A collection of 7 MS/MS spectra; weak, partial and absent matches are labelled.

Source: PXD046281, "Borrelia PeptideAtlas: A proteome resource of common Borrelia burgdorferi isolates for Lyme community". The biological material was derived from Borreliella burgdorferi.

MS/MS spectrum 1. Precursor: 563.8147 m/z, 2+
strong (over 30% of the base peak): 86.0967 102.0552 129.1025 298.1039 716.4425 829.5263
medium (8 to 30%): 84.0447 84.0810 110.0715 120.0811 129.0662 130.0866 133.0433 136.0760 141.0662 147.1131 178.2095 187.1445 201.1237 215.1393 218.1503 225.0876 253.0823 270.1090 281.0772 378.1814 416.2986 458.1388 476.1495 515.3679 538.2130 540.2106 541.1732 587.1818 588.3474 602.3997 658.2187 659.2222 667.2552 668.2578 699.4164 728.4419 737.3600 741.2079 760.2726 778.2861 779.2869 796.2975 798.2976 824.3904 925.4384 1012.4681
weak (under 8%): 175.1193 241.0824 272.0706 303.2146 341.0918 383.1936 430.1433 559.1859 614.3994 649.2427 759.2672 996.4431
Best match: [Acetyl]-E[Glu->pyro-Glu]SGLNLVATAK, 90%
Molecular formula: C49H83N13O17
Matched intensity: 45%
Precursor neutral mass: 1125.615 Da
Peak labels: 86.0967 [immonium L/I]; 716.4425 [y7]; 298.1039 [b3]; 129.1025 [y1-H2O]; 829.5263 [y8]; 147.1131 [y1]; 602.3997 [y6]; 270.1090 [a3]; 84.0810 [immonium K-NH3]; 130.0866 [y1-NH3]; 699.4164 [y7-NH3]; 218.1503 [y2]; 737.3600 [b7]; 201.1237 [y2-NH3]; 241.0824 [b2]

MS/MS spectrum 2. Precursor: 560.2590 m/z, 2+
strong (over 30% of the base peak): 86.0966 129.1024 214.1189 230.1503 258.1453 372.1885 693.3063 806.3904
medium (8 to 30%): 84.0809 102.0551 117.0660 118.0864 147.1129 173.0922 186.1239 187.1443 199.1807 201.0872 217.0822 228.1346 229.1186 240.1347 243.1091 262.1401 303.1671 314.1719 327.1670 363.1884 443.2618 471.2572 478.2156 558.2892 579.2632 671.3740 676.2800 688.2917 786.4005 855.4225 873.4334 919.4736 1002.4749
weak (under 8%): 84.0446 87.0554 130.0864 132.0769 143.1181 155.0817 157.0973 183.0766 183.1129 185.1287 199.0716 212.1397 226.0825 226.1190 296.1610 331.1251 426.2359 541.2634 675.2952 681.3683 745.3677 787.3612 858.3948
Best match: unidentified
Precursor neutral mass: 1118.503 Da

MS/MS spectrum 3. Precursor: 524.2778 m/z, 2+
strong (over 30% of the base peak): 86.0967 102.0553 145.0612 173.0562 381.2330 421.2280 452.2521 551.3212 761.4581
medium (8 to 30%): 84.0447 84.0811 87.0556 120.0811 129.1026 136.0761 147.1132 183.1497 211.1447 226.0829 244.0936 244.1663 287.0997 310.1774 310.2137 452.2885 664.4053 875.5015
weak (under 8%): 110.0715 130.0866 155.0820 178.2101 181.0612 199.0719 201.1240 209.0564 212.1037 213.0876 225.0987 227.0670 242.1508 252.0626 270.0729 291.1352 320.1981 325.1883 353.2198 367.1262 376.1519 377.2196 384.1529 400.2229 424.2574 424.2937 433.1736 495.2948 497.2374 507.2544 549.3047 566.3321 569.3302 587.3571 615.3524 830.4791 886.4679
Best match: [Acetyl]-ENPIVAAYK at M+1, 70% or [Acetyl]-EN[Deamidated]PIVAAYK, 15%
The extra dalton could be deamidation or an isotope peak.
Precursor neutral mass: 1046.541 Da (M+1 peak)
Peak labels, assuming the first: 761.4581 [y7]; 551.3212 [y5]; 102.0553 [immonium E]; 381.2330 [y7^2]; 86.0967 [immonium L/I]; 452.2521 [y4]; 129.1026 [y1-H2O]; 664.4053 [y6]; 183.1497 [PI-CO internal]; 875.5015 [y8]; 147.1132 [y1]; 452.2885 [PIVAA internal]; 211.1447 [PI internal]; 310.1774 [y2]; 84.0447 [immonium E-H2O]; 84.0811 [immonium K-NH3]; 310.2137 [PIV internal]; 136.0761 [immonium Y]; 87.0556 [immonium N]; 130.0866 [y1-NH3]; 615.3524 [PIVAAY internal]; 242.1508 [VAA internal]; 325.1883 [NPI internal]; 212.1037 [NP internal]; 424.2574 [NPIV internal]

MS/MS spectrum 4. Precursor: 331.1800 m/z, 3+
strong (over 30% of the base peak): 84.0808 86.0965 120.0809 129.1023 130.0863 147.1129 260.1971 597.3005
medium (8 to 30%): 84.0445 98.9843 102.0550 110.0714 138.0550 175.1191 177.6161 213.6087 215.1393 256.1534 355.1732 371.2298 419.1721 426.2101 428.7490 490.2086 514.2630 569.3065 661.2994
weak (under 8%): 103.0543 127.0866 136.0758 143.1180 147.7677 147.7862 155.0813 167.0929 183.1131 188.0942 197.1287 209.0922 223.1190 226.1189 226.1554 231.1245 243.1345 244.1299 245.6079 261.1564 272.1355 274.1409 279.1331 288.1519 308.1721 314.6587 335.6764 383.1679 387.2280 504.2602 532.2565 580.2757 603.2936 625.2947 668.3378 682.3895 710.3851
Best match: AM[Oxidation]RDLELK, 99%
Molecular formula: C41H74N12O14S
Matched intensity: 58%
Precursor neutral mass: 990.518 Da
Peak labels: 86.0965 [immonium L/I]; 84.0808 [immonium K-NH3]; 129.1023 [y1-H2O]; 147.1129 [y1]; 130.0863 [y1-NH3]; 260.1971 [y2]; 102.0550 [immonium E]; 371.2298 [y3-H2O]; 426.2101 [b4-CH4SO]; 84.0445 [immonium E-H2O]; 490.2086 [b4]; 514.2630 [RDLE internal]; 419.1721 [M[Oxidation]RD internal]; 155.0813 [b2-CH4SO]; 532.2565 [M[Oxidation]RDL internal]; 668.3378 [b6-CH4SO]; 387.2280 [y6^2]; 245.6079 [b4^2]; 603.2936 [b5]; 188.0942 [b3^2]

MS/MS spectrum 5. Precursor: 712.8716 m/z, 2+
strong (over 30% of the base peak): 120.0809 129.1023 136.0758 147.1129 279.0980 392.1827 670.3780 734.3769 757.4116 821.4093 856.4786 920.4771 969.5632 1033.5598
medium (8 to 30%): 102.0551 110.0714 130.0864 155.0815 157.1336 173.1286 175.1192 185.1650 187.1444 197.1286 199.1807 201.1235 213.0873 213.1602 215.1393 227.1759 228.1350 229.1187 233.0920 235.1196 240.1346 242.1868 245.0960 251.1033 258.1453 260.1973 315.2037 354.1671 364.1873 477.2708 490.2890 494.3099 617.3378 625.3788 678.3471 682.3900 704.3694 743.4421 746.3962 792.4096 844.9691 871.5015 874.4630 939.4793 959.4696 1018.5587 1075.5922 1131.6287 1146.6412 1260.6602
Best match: YDIIVSPM[Oxidation]LTEK, 99%
Molecular formula: C64H105N13O21S
Matched intensity: 70%
Precursor neutral mass: 1423.729 Da
Peak labels: 129.1023 [y1-H2O]; 920.4771 [y8]; 279.0980 [b2]; 136.0758 [immonium Y]; 821.4093 [y7]; 392.1827 [b3]; 757.4116 [y7-CH4SO]; 856.4786 [y8-CH4SO]; 734.3769 [y6]; 1033.5598 [y9]; 670.3780 [y6-CH4SO]; 147.1129 [y1]; 969.5632 [y9-CH4SO]; 130.0864 [y1-NH3]; 199.1807 [II-CO internal]; 251.1033 [a2]; 201.1235 [DI-CO internal]; 187.1444 [LT-CO internal]; 215.1393 [LT internal]; 229.1187 [DI internal]; 185.1650 [IV-CO internal]; 227.1759 [II internal]; 197.1286 [LT-H2O internal]; 245.0960 [PM[Oxidation] internal]; 364.1873 [a3]; 213.1602 [IV internal]; 258.1453 [y2-H2O]; 490.2890 [y4]; 102.0551 [immonium E]; 1146.6412 [y10]

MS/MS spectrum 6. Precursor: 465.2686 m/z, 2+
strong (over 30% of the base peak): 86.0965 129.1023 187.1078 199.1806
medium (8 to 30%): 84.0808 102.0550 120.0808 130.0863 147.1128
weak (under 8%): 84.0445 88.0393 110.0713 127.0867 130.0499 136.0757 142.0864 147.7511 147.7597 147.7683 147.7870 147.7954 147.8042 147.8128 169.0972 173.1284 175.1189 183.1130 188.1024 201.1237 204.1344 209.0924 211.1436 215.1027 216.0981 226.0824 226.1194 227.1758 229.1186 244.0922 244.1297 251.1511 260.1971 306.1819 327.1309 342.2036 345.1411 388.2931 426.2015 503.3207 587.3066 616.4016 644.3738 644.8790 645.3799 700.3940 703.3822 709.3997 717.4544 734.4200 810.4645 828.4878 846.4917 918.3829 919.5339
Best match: TN[Deamidated]PDLKIK, 98%
Molecular formula: C41H72N10O14
Matched intensity: 42%
Precursor neutral mass: 928.523 Da
Peak labels: 86.0965 [immonium L/I]; 129.1023 [y1-H2O]; 84.0808 [immonium K-NH3]; 147.1128 [y1]; 130.0863 [y1-NH3]; 260.1971 [y2]; 88.0393 [immonium D]; 828.4878 [y7]; 388.2931 [y3]; 616.4016 [y5]; 810.4645 [y7-H2O]

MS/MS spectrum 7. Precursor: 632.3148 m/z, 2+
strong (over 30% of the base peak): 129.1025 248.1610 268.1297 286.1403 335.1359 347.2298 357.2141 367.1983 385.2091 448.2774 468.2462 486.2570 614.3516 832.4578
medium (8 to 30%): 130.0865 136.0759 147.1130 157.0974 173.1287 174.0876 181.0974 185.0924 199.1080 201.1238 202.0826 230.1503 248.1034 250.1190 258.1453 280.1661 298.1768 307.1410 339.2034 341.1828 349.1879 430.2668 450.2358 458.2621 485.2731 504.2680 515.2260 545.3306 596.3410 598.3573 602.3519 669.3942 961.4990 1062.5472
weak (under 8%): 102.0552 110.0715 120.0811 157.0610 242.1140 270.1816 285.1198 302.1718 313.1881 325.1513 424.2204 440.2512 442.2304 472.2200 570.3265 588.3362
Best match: SKWN[Deamidated]SDPTVTK, 98%
Molecular formula: C55H86N14O20
Matched intensity: 22%
Precursor neutral mass: 1262.615 Da
Peak labels: 248.1610 [y2]; 347.2298 [y3]; 129.1025 [y1-H2O]; 448.2774 [y4]; 545.3306 [y5]; 147.1130 [y1]; 430.2668 [y4-H2O]; 230.1503 [y2-H2O]; 199.1080 [b2-NH3]; 130.0865 [y1-NH3]